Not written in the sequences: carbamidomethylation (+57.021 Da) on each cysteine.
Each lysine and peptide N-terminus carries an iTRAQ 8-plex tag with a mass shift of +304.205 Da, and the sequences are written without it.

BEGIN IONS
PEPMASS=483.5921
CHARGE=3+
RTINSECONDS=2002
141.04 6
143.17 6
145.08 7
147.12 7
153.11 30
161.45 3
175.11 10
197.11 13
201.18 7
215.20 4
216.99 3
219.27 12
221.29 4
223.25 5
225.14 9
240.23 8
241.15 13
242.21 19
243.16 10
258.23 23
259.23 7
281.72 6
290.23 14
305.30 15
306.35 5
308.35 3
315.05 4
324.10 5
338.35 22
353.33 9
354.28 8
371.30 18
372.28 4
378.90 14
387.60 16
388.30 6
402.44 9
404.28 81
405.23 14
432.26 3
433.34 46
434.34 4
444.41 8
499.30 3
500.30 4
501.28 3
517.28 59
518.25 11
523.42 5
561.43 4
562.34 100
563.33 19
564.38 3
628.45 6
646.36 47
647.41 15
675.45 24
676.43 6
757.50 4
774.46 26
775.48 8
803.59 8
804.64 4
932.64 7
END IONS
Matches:
1. QELQELNDR - 99%
Modified residues: only the fixed ones; Precursor error: -2.0 ppm; Share of listed intensity explained: 64%; Bond coverage: 8 of 8; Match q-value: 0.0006; Residues the ladder does not order: none
Peak identities: {"175.11": "y1", "290.23": "y2", "338.35": "b3(2+)", "378.90": "y6-18(2+)", "387.60": "y6(2+)", "402.44": "b4(2+)", "404.28": "y3", "405.23": "y3 iso1", "433.34": "b1", "434.34": "b1 iso1", "444.41": "y7(2+)", "499.30": "y4-18", "517.28": "y4", "518.25": "y4 iso1", "523.42": "b6(2+)", "562.34": "b2", "563.33": "b2 iso1", "646.36": "y5", "675.45": "b3", "676.43": "b3 iso1", "774.46": "y6", "775.48": "y6 iso1", "803.59": "b4", "804.64": "b4 iso1", "932.64": "b5"}

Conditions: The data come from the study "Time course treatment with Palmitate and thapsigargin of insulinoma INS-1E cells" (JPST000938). Sample source (organism): Rattus rattus. Sample details: material: INS-1E insulinoma cells; strain: INS-1E. The proteins had been digested by trypsin. The measurements used LTQ Orbitrap Velos as the mass spectrometer and CID for fragmentation. Low-resolution MS/MS; allow 0.5 m/z on fragment masses.